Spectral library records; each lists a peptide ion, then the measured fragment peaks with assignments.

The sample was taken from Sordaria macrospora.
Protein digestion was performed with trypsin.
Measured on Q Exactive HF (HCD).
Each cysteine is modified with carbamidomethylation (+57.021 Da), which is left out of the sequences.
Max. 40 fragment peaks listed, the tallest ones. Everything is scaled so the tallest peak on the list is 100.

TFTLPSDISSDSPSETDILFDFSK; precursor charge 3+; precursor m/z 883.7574
185.09: 26% <PS internal>
187.14: 11%
208.79: 7%
221.13: 100% <a2+>
234.15: 31% <y2+>
235.11: 9% <FS internal>
249.12: 75% <b2+>
282.11: 9% <PSD-H2O internal>
296.12: 9%
300.12: 65% <PSD internal>
305.08: 19%
305.12: 9%
332.16: 95% <b3-H2O+>
350.17: 57% <b3+>
376.18: 11% <LFD internal>
381.21: 36% <y3+>
385.21: 23%
413.20: 32% <LPSD internal>
445.25: 23% <b4-H2O+>
496.24: 52% <y4+>
530.20: 7% <PSETD internal>
643.31: 64% <y5+>
644.30: 14%
676.24: 7%
702.30: 32%
756.39: 59% <y6+>
789.33: 13%
869.48: 26% <y7+>
984.50: 13% <y8+>
985.49: 7%
1085.55: 33% <y9+>
1214.58: 15% <y10+>
1301.62: 26% <y11+>
1302.59: 11%
1318.50: 9%
1338.83: 22%
1339.18: 8%
1380.66: 7% <y12-H2O+>
1398.68: 32% <y12+>
1485.70: 7% <y13+>
ID confidence: 0.99

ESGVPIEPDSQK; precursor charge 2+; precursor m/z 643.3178
119.08: 4%
129.10: 44% <y1-H2O+>
129.14: 5%
147.11: 4% <y1+>
181.06: 35%
183.15: 25% <PI-CO internal>
189.09: 4% <a2+>
195.23: 3%
199.07: 16% <b2-H2O+>
210.09: 34%
211.14: 16% <PI internal>
212.10: 12%
228.10: 6%
256.09: 29% <b3-H2O+>
258.14: 3% <y2-NH3+>
274.10: 40% <b3+>
305.08: 6%
305.11: 3%
327.17: 35%
340.19: 13% <PIE internal>
345.18: 18% <y3-NH3+>
362.20: 20% <y3+>
373.17: 6% <b4+>
410.16: 4%
428.18: 7% <PDSQ internal>
453.54: 3%
474.20: 4%
556.27: 4% <y5-H2O+>
574.28: 74% <y5+>
593.42: 4%
621.41: 8%
664.29: 4%
685.32: 6% <y6-H2O+>
703.33: 17% <y6+>
816.40: 6%
895.46: 5%
913.46: 100% <y8+>
ID confidence: 0.99

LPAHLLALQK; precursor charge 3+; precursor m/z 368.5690
83.53: 3%
84.05: 6% <immonium Q-NH3>
84.08: 17% <immonium K-NH3>
86.10: 100% <immonium L/I>
86.66: 3%
101.07: 5% <immonium Q>
106.82: 4%
110.07: 31% <immonium H>
122.72: 4%
129.10: 23% <y1-H2O+>
130.09: 7% <y1-NH3+>
138.07: 4%
141.10: 5%
146.16: 5%
147.11: 15% <y1+>
197.03: 4%
209.10: 5% <AH internal>
257.16: 4% <y2-H2O+>
258.15: 8% <y2-NH3+>
305.10: 5%
306.16: 15% <PAH internal>
388.25: 4% <y3+>
419.24: 8% <b4+>
435.27: 4% <AHLL internal>
459.29: 5% <y4+>
532.33: 5% <b5+>
572.38: 5% <y5+>
603.36: 7%
685.46: 8% <y6+>
716.44: 4% <b7+>
764.19: 4%
ID confidence: 0.99

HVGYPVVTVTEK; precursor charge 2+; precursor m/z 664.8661
110.07: 76% <immonium H>
129.10: 15% <y1-H2O+>
130.09: 6% <y1-NH3+>
138.07: 4%
147.11: 8% <y1+>
164.12: 21%
197.13: 4% <PV internal>
201.12: 4% <VT internal>
209.14: 100% <a2+>
237.13: 55% <b2+>
258.15: 5% <y2-H2O+>
276.15: 7% <b3-H2O+>
294.15: 7% <b3+>
296.20: 9% <PVV internal>
305.08: 6%
305.11: 9%
377.20: 19% <y3+>
379.24: 8%
429.22: 9% <a4+>
457.22: 16% <b4+>
490.28: 3%
577.32: 14% <y5+>
653.34: 5% <b6+>
676.38: 7% <y6+>
752.41: 5% <b7+>
872.51: 21% <y8+>
1035.56: 4% <y9+>
1092.59: 21% <y10+>
1093.61: 6%
1191.65: 7% <y11+>
ID confidence: 0.99